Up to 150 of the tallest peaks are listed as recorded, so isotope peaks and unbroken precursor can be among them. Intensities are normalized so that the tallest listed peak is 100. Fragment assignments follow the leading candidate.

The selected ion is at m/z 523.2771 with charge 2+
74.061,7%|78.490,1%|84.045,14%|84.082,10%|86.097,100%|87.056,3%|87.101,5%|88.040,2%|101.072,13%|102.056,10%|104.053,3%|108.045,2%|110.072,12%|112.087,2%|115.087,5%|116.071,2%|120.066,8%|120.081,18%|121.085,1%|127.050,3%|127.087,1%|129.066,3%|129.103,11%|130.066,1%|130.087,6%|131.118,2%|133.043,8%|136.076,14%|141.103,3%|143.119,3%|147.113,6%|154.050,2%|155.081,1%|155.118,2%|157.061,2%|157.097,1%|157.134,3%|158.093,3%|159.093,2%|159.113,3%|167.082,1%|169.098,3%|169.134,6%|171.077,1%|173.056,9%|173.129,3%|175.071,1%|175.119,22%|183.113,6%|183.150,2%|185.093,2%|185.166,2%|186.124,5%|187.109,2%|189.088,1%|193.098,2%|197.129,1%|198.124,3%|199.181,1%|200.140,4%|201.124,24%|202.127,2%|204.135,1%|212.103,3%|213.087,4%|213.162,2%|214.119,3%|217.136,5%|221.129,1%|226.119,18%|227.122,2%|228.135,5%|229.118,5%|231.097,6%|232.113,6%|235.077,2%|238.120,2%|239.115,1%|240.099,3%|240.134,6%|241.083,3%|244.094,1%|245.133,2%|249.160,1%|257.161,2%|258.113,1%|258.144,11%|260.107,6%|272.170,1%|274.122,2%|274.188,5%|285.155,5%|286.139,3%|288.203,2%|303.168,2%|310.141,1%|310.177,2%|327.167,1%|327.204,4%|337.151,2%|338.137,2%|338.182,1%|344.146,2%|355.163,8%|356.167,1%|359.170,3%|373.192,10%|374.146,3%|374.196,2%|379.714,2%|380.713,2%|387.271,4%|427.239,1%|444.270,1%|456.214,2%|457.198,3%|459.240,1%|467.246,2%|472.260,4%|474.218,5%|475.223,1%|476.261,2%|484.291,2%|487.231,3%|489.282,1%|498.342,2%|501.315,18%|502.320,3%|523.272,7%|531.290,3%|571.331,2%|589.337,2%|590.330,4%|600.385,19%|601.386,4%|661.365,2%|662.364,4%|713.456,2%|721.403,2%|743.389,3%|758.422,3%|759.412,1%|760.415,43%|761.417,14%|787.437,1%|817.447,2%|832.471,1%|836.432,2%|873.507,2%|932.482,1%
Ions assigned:
* 86.10 = immonium L/I
* 760.42 = y6
* 175.12 = y1
* 600.39 = y5
* 501.32 = y4
* 761.42 = y6 M+1
* 258.14 = a3
* 373.19 = internal LC(cam)V
* 173.06 = b2
* 133.04 = immonium C(cam)
* 523.27 = precursor++
* 274.19 = y2
* 87.10 = immonium L/I M+1
* 387.27 = y3
* 601.39 = y5 M+1
* 327.20 = internal VNL
* 286.14 = b3
* 502.32 = y4 M+1
* 374.15 = internal C(cam)VN
* 487.23 = internal LC(cam)VN
* 87.06 = immonium N
* 743.39 = y6-NH3
* 158.09 = y1-NH3
* 873.51 = y7
* 484.29 = y4-NH3
* 380.71 = y6++
* 374.20 = internal LC(cam)V M+1
* 257.16 = y2-NH3
* 112.09 = immonium R-NH3
What it could be:
  GN(deam)LC(cam)VNLVR - secure, 99%

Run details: Recorded for this sample: organism: Mus musculus; material: G1E-ΔEnh cells, anti-HA pulldown. Acquired on Q Exactive.